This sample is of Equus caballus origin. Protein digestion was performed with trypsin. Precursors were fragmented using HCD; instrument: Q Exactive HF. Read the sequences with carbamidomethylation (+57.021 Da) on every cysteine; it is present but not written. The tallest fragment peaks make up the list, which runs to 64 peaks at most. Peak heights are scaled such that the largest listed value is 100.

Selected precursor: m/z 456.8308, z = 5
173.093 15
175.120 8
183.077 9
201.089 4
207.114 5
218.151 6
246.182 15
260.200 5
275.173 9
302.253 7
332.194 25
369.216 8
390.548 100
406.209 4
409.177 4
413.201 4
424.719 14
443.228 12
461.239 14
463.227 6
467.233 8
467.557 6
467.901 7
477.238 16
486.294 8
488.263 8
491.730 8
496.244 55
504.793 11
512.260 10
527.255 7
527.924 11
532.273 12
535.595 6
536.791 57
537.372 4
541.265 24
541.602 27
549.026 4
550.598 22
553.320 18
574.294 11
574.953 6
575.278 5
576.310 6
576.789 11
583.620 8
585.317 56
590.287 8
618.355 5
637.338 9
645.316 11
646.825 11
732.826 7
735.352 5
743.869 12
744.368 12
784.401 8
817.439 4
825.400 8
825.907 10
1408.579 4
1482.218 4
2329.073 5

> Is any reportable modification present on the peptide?
No modifications to list.

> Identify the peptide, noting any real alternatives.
{"SSRPIQDSHGNLHGYVAEGGAK": "confident, 99%"}

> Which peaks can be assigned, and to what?
218.151 y2; 275.173 y3; 332.194 y4; 443.228 y5-H2O; 461.239 y5; 477.238 b13+++; 496.244 b14+++; 532.273 y6; 541.265 int PIQDS; 550.598 b15+++; 583.620 b16+++; 590.287 b11++; 646.825 b12++; 735.352 b14-NH3++; 743.869 b14++; 744.368 b14++ iso1; 784.401 b7; 825.400 b15++; 825.907 b15++ iso1

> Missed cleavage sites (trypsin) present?
None were missed.